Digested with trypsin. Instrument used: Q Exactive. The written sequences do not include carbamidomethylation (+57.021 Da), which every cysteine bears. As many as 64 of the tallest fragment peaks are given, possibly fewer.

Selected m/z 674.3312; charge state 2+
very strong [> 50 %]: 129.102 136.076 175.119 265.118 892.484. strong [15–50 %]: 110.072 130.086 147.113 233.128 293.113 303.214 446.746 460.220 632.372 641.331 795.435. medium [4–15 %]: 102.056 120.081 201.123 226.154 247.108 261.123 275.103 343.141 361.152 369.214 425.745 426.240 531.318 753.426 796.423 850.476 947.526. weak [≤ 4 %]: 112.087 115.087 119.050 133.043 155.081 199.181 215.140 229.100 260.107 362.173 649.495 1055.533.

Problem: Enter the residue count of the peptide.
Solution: The peptide has 10 residues.

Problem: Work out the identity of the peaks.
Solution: 175.119 y_1 +R | 303.214 y_2 +K | 531.318 y_4 +VE | 632.372 y_5 +T | 795.435 y_6 +Y | 892.484 y_7 +P | 446.746 y_7(2+) | 293.113 b_2 +EY | 275.103 b_2-H2O | 102.056 a_1 | 265.118 a_2 | 201.123 internal TV | 233.128 internal YP-CO | 261.123 internal YP | 362.173 internal PYT | 112.087 imm R-NH3 | 136.076 imm Y

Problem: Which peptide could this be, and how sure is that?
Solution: EYYPYTVEKR
Confidence in the match: 99%
Alternative assignments: none